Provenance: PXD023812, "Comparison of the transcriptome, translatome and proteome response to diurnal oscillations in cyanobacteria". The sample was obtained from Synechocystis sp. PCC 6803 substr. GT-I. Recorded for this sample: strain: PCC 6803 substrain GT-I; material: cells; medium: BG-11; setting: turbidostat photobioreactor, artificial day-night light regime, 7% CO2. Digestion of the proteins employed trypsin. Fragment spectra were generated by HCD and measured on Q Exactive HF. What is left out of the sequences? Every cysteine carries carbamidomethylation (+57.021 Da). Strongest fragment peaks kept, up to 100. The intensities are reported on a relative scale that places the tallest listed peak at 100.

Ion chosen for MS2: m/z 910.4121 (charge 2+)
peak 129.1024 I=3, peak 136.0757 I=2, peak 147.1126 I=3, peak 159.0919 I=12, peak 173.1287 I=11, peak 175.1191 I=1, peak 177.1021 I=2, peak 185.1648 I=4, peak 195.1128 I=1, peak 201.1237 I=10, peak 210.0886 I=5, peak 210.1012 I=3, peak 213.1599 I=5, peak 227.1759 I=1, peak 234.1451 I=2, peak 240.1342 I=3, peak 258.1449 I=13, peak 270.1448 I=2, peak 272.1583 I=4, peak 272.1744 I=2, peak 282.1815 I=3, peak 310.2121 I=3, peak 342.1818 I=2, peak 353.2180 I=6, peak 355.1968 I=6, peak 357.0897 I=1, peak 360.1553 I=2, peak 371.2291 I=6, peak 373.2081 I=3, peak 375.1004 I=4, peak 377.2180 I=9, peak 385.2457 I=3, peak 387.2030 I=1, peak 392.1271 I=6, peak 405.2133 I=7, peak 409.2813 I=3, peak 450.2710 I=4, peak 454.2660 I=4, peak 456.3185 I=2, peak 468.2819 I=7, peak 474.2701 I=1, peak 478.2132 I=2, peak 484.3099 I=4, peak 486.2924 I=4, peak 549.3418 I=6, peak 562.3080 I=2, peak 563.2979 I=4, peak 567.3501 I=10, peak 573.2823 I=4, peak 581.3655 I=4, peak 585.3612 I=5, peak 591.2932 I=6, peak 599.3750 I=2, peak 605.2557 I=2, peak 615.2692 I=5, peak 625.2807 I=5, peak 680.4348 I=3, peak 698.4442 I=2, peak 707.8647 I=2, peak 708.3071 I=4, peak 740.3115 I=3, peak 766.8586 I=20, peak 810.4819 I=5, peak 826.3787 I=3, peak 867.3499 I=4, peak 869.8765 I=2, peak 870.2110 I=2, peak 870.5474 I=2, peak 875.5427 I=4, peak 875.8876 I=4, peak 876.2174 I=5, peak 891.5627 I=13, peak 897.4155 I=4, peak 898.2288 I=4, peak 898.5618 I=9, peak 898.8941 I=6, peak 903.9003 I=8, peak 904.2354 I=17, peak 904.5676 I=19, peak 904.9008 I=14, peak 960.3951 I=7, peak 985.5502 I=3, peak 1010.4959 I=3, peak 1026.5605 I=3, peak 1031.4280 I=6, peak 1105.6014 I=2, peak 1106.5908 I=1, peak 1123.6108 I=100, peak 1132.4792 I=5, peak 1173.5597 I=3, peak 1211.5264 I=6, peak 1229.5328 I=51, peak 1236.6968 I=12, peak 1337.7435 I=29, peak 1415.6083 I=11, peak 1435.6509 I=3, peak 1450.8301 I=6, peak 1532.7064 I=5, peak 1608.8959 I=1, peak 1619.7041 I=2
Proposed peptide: TVGFWPTAGYDFDESK 99%
Modified residues: none | Theoretical neutral mass: 1818.8101 Da | Error: -0.2 ppm | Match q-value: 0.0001 | Protein match: Flavodoxin (isiB, P27319) | Position in protein: 117-132 | Residues the ladder does not order: T1-V2, G9-Y10, D13-E14
Peak labels: [(1229.5328, "y11"), (258.1449, "b3"), (159.0919, "imm. W"), (173.1287, "a2"), (1415.6083, "y12"), (201.1237, "b2"), (377.2180, "a4"), (960.3951, "y8"), (405.2133, "b4"), (1031.4280, "y9"), (591.2932, "b5"), (1211.5264, "y11-18"), (625.2807, "y5"), (1132.4792, "y10"), (615.2692, "y11^2"), (708.3071, "y12^2"), (563.2979, "a5"), (573.2823, "b5-18"), (240.1342, "b3-18"), (129.1024, "y1-18"), (740.3115, "y6"), (147.1126, "y1"), (136.0757, "imm. Y"), (270.1448, "internal-PTA"), (234.1451, "y2"), (478.2132, "y4"), (1619.7041, "y14"), (605.2557, "internal-PTAGYD"), (387.2030, "b4-18")]
Looks chimeric with: LVSAITLPDTPINTLPR/2 at m/z 911.03, with y1 175.1191, b2 213.1599, b4 371.2291, b5 484.3099, b6 585.3612, b7 698.4442, y7 810.4819, y9 1026.5605, y10 1123.6108, y11 1236.6968, y12 1337.7435, y13 1450.8301, y15 1608.8959